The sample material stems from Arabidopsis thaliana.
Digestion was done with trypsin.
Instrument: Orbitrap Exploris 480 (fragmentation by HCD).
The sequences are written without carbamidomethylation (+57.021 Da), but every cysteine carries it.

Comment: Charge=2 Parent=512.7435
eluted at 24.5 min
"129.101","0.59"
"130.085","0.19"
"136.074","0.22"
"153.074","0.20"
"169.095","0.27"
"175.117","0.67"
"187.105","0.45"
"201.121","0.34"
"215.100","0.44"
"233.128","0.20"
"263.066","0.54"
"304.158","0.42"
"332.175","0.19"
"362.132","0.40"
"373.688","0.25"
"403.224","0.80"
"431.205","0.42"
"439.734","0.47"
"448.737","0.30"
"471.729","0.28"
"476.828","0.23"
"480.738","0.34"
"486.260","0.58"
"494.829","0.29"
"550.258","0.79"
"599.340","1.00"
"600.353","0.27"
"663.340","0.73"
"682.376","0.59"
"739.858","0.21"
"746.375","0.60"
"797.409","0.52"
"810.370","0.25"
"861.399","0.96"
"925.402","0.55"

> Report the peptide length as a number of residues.
The peptide is 8 residues long.

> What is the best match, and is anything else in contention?
  VDM[Oxidation]LM[Oxidation]VER (confident, 99%)

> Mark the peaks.
599.340  y5-CH4SO
861.399  y7-CH4SO
403.224  y3
550.258  y4
663.340  y5
175.117  y1
746.375  y6-CH4SO
486.260  y4-CH4SO
925.402  y7
187.105  a2
215.100  b2
304.158  y2
362.132  b3
480.738  precursor-CH4SO(2+)
810.370  y6
332.175  y5(2+)

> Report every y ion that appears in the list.
y1, y2, y3, y4, y5, y6 and y7.

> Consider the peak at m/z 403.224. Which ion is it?
m/z 403.224 is assigned as y3, that is, the last 3 residues (VER), charge 1+.

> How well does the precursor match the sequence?
With a calculated m/z of 512.7437, the error comes to -0.4 ppm.

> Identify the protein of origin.
Stearoyl-[acyl-carrier-protein] 9-desaturase 6, chloroplastic (S-ACP-DES6, Q84VY3), residues 185 to 192; number of other genes with the same peptide: 3.